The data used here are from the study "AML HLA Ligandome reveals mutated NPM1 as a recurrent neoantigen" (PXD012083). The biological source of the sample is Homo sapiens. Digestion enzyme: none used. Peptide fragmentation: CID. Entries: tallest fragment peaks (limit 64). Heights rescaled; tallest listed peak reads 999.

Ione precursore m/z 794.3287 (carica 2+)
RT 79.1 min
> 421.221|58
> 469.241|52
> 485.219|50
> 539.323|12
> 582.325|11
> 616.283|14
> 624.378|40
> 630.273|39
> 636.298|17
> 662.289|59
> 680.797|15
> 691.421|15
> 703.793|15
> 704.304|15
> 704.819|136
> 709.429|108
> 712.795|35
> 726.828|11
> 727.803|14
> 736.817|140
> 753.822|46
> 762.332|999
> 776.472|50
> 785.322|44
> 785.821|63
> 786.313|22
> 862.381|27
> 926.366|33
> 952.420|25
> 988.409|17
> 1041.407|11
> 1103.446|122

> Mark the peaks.
485.219 y3 | 926.366 y6 | 1041.407 y7 | 736.817 y10^2 | 662.289 b5 | 988.409 b7 | 1103.446 b8 | 630.273 b9^2 | 703.793 b10^2 | 421.221 y3-64 | 704.819 y10-64^2 | 727.803 y10-18^2 | 762.332 p-64^2 | 785.322 p-18^2 | 785.821 p-17^2

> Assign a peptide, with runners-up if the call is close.
* DFQRDYYDRM[Oxidation]Y	99%

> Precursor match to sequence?
The error is -2.0 ppm relative to the theoretical m/z of 794.3303.

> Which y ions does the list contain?
y3, y6, y7 and y10.